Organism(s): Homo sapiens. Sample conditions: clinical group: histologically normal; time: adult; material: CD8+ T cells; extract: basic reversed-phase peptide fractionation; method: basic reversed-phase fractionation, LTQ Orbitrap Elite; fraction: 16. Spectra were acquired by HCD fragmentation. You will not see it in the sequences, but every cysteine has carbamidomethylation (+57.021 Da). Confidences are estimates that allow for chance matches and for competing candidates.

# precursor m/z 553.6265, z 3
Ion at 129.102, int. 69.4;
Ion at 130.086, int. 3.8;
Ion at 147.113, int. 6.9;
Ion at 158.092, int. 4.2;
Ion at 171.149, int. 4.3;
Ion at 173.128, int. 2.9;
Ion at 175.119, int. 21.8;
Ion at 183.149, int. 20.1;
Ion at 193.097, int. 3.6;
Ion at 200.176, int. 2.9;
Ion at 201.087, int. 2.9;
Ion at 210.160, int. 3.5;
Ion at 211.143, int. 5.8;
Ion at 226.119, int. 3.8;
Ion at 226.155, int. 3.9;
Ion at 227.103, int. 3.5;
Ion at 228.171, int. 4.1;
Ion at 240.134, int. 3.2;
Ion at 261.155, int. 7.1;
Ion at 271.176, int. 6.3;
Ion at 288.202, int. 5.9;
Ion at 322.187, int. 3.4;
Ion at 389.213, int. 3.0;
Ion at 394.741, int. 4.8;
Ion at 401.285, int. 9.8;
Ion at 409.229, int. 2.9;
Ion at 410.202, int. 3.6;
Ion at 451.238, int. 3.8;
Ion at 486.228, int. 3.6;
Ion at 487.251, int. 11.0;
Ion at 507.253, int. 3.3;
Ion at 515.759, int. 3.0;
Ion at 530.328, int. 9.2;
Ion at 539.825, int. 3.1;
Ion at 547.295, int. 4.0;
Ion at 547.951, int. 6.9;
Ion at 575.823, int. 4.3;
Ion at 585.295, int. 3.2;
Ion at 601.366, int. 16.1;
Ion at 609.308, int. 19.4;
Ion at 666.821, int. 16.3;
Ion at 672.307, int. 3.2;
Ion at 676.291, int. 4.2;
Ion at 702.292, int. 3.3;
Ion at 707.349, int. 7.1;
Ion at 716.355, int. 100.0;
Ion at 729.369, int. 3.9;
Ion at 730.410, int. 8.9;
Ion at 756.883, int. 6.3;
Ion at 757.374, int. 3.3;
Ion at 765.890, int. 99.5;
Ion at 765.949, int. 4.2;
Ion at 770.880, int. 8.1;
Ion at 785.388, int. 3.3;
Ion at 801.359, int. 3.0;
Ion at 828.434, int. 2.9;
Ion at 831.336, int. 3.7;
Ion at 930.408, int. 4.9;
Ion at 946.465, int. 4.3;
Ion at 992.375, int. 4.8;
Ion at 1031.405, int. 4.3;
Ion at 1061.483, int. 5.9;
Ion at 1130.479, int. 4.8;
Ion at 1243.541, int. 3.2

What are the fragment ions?
m/z 175.119: y1
m/z 288.202: y2
m/z 401.285: y3
m/z 530.328: y4
m/z 601.366: y5
m/z 730.410: y6
m/z 609.308: y10(2+)
m/z 666.821: y11(2+)
m/z 716.355: y12(2+)
m/z 765.890: y13(2+)
m/z 228.171: b2
m/z 158.092: y1-NH3
m/z 271.176: y2-NH3
m/z 707.349: y12-H2O(2+)
m/z 756.883: y13-H2O(2+)
m/z 757.374: y13-NH3(2+)
m/z 210.160: b2-H2O
m/z 211.143: b2-NH3
m/z 200.176: a2
m/z 547.951: precursor-NH3(3+)
m/z 201.087: int. EA
m/z 486.228: int. VDRD

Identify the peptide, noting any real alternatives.
KVVDRDSEEAEIIR
Estimated confidence: 90%
Also possible: none found

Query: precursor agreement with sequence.
The theoretical value, m/z 553.6284, yields a relative error of -3.5 ppm.

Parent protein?
Poly [ADP-ribose] polymerase 1 (PARP1, P09874), residues 802 to 815.